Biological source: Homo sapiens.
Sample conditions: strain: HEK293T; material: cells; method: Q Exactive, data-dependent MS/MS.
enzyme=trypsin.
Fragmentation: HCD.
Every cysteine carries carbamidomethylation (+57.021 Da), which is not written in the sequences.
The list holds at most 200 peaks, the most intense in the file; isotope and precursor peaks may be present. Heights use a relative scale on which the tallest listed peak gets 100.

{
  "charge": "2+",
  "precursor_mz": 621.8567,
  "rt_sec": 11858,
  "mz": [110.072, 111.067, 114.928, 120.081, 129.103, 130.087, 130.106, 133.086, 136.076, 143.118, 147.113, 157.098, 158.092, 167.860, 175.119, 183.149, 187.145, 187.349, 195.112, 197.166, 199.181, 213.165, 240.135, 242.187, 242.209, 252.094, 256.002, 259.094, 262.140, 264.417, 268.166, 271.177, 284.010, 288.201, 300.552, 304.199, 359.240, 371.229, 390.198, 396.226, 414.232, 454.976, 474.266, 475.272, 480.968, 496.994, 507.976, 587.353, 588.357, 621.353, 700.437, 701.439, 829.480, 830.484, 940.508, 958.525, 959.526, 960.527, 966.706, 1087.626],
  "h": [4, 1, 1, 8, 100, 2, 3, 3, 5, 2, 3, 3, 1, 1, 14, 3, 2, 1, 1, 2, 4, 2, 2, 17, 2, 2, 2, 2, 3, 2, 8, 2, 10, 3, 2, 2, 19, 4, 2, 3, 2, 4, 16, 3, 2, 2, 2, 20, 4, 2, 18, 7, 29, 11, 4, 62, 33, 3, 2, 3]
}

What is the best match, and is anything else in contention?
(+43.01)-LKEELIDAIR (confidence 99%)

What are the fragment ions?
129.103 a1, 130.106 a1+i, 157.098 b1, 158.092 y1-NH3, 175.119 y1, 259.094 int. EE, 268.166 b2-NH3, 271.177 y2-NH3, 288.201 y2, 359.240 y3, 396.226 b3-H2O, 414.232 b3, 474.266 y4, 475.272 y4+i, 587.353 y5, 588.357 y5+i, 700.437 y6, 701.439 y6+i, 829.480 y7, 830.484 y7+i, 940.508 y8-H2O, 958.525 y8, 959.526 y8+i, 960.527 y8+2i

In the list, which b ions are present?
b1 and b3.

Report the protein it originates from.
Protein enabled homolog (ENAH, Q8N8S7), residues 573 to 582.